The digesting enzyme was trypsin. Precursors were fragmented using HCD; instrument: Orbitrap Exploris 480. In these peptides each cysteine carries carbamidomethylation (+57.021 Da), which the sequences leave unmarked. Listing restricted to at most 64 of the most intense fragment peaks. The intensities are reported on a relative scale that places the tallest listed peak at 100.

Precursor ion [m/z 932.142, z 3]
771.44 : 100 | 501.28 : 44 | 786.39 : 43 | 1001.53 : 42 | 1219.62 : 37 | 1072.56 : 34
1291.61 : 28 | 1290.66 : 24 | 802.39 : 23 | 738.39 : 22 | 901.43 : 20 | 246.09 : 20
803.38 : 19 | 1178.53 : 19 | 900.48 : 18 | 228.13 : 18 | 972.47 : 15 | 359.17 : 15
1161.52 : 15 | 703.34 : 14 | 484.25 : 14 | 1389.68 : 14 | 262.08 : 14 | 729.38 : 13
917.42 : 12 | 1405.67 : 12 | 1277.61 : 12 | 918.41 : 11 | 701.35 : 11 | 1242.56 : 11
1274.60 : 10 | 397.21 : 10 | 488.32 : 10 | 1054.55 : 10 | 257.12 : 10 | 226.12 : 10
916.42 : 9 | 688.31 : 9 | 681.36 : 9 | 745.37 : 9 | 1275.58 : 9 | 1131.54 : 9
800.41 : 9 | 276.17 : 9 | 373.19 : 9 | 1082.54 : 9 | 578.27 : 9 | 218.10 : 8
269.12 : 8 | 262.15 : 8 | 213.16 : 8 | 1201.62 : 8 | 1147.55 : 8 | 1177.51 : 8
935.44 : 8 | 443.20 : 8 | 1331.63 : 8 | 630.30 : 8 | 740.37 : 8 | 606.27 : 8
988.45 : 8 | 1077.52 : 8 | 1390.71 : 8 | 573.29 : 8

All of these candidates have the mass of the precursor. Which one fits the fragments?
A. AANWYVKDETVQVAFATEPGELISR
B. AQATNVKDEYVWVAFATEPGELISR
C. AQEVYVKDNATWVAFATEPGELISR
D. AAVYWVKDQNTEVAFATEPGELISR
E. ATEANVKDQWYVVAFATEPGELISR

A, AANWYVKDETVQVAFATEPGELISR. Matches among the b and y ions: 15 for A, 10 for B, 10 for C, 10 for D and 10 for E.

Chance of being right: 0.99
Labelled peaks:
m/z 228.13: int(VQ)
m/z 257.12: b3
m/z 262.15: y2
m/z 397.21: int(PGEL)
m/z 443.20: b4
m/z 488.32: y4
m/z 578.27: a5
m/z 606.27: b5
m/z 688.31: b6-NH3
m/z 703.34: b12++
m/z 771.44: y7
m/z 800.41: y15-NH3++
m/z 900.48: y8
m/z 1001.53: y9
m/z 1054.55: y10-H2O
m/z 1072.56: y10
m/z 1161.52: b10-NH3
m/z 1178.53: b10
m/z 1201.62: y11-H2O
m/z 1219.62: y11
m/z 1277.61: b11
m/z 1290.66: y12
m/z 1405.67: b12
Probably mixed in: NMITGAAQMDGAILVCSAADGPM(ox)PQTR [z=3] - b2 246.09, y2 276.17, b3 359.17, y4 501.28, y6 745.37, y7 802.39, y8 917.42, y9 988.45